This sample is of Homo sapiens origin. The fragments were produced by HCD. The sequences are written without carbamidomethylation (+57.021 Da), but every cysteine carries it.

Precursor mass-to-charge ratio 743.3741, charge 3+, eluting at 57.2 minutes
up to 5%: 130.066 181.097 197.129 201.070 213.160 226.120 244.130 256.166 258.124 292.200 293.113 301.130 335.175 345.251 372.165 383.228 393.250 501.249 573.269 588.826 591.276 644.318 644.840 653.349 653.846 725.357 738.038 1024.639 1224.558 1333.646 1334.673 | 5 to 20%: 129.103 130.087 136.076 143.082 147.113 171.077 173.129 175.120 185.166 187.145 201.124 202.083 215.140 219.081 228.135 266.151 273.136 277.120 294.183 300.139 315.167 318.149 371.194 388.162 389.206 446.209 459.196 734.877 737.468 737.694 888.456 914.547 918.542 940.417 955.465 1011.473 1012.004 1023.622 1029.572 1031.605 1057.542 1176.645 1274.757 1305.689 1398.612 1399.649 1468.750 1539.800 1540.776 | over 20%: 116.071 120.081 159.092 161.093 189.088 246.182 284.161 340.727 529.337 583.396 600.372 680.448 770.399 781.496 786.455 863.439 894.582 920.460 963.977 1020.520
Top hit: STLSNWAYEFDKWAPSVVK
Probability: 99%
Chemical formula: C105H150N24O30; Calculated monoisotopic mass: 2227.0950 Da; Precursor error: +2.5 ppm; Matched intensity: 60%; Protein match: SWI/SNF-related matrix-associated actin-dependent regulator of chromatin subfamily A member 4 (SMARCA4, P51532); Position in protein: 813-831; Taxon: Homo sapiens; Observed mass: 2227.100 Da; Stretches of unproven order: S1-T2, P15-S16
Fragment ions: {"imm F": 120.081, "y1-H2O": 129.103, "y1-NH3": 130.087, "imm Y": 136.076, "y1": 147.113, "imm W": 159.092, "a2": 161.093, "b2-H2O": 171.077, "y3 2+": 173.129, "int TL-CO": 187.145, "b2": 189.088, "int TL-H2O": 197.129, "int LS": 201.124, "int SN": 202.083, "int TL": 215.140, "int DK": 244.130, "y2": 246.182, "y5-H2O 2+": 256.166, "int WA": 258.124, "int NW-CO": 273.136, "int EF": 277.120, "b3-H2O": 284.161, "int YE": 293.113, "int NW": 301.130, "int LSN": 315.167, "y3": 345.251, "b4-H2O": 371.194, "int NWA": 372.165, "int PSVV": 383.228, "int SNW": 388.162, "b4": 389.206, "int LSNW": 501.249, "y5": 529.337, "y10 2+": 588.826, "y6": 600.372, "y11-NH3 2+": 644.840, "y11 2+": 653.349, "y11 2+ 13C": 653.846, "y12 2+": 734.877, "parent-NH3 3+": 737.694, "y13 2+": 770.399, "y7": 786.455, "y14 2+": 863.439, "y8": 914.547, "y15 2+": 920.460, "y16-NH3 2+": 955.465, "y16 2+": 963.977, "y17-NH3 2+": 1012.004, "y17 2+": 1020.520, "y9": 1029.572, "y10": 1176.645, "y11": 1305.689, "y12": 1468.750, "y13": 1539.800}